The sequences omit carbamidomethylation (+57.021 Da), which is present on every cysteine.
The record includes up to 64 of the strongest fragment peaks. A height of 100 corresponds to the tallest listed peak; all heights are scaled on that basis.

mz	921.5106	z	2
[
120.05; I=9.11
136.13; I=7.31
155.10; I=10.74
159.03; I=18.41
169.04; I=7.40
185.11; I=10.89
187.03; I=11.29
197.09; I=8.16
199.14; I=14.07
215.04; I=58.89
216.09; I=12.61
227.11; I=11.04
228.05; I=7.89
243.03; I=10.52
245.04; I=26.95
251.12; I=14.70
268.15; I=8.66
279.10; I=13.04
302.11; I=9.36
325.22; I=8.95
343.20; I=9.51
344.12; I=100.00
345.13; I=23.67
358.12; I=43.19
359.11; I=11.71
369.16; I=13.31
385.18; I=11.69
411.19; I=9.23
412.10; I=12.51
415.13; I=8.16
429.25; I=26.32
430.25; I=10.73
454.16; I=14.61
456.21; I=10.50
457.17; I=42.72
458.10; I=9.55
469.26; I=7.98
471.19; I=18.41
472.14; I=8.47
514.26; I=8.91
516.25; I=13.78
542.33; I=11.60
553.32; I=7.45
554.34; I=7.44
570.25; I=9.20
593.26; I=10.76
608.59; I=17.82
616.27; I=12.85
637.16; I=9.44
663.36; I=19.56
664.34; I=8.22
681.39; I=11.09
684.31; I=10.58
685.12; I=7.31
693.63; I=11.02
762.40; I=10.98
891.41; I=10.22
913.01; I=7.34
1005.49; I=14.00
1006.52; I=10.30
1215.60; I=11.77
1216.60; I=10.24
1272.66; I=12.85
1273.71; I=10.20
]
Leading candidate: VDEILGPLNEVFFTIK(+8.01)
ID confidence: confident
Other possibilities: none found
Modifications: a heavy SILAC label on K16 | Formula: C81[13C]6H136N16[15N]2O25 | Calculated mass: 1841.0066 Da | Precursor mass error: +0.0 ppm | Share of listed intensity explained: 53% | Bonds covered: 13 of 15 | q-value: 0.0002 | Precursor neutral mass: 1841.007 Da | Residues the ladder does not order: V1-D2, P7-L8
Marked peaks: y1 155.10 | y2 268.15 | y3 369.16 | y4 516.25 | y5 663.36 | y6 762.40 | y7 891.41 | y8 1005.49 | y10 1215.60 | y10++ 608.59 | y11 1272.66 | y12++ 693.63 | b2 215.04 | b3 344.12 | b4 457.17 | b5 570.25 | y2-NH3 251.12 | b2-H2O 197.09 | b5-NH3 553.32 | a2 187.03 | a4 429.25 | a5 542.33 | imm F 120.05 | b4 M+1 458.10 | y5 M+1 664.34 | y8 M+1 1006.52 | y10 M+1 1216.60 | y11 M+1 1273.71

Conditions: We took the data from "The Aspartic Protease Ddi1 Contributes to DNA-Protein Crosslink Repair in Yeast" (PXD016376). Sample organism: Saccharomyces cerevisiae. Recorded for this sample: material: chromatin fraction. Proteins were subjected to digestion with trypsin. Precursors were fragmented using HCD; instrument: Orbitrap Fusion. Expect fragment mass errors of up to 0.5 m/z.